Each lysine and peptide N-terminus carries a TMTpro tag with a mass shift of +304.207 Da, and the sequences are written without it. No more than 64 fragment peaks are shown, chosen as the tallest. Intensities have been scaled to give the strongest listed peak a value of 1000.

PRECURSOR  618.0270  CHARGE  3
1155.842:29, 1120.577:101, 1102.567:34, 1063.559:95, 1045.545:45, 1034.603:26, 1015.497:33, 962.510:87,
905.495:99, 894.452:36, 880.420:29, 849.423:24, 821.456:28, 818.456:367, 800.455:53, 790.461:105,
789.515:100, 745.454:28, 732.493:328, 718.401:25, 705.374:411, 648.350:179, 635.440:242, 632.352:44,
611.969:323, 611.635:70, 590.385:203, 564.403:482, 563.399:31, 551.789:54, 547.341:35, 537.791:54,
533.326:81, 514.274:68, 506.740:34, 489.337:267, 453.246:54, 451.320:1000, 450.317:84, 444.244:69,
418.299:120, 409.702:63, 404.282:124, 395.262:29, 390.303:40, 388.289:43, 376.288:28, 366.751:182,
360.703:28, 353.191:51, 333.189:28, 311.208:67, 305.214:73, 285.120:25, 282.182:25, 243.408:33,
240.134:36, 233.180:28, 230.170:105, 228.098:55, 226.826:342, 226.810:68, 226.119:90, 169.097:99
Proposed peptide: VEDGLSGTGPAIK (secure, 99%)
Formula: C69[13C]14H140N16[15N]4O26 | Monoisotopic mass: 1851.0599 Da | Explained intensity: 61% | Bonds covered: 12 of 12 | Organism: Bdellovibrio bacteriovorus | Observed mass: 1851.059 Da
Fragment assignments: 451.32 y1, 564.40 y2, 635.44 y3, 732.49 y4, 366.75 y4 2+, 789.52 y5, 395.26 y5 2+, 404.28 b1, 533.33 b2, 648.35 b3, 705.37 b4, 818.46 b5, 905.50 b6, 962.51 b7, 1063.56 b8, 1120.58 b9, 1045.55 b8-H2O, 1102.57 b9-H2O, 376.29 a1, 790.46 a5, 169.10 int. PA, 226.12 int. GPA, 282.18 int. PAI, 305.21 intact tag

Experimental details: The sample is from Bdellovibrio bacteriovorus HD100. Experimental condition: strain: HD100 and K-12 MG1655; material: cell pellet; genotype: wild type; medium: Ca/HEPES buffer. The proteins underwent trypsin digestion. Acquisition instrument: Orbitrap Fusion Lumos.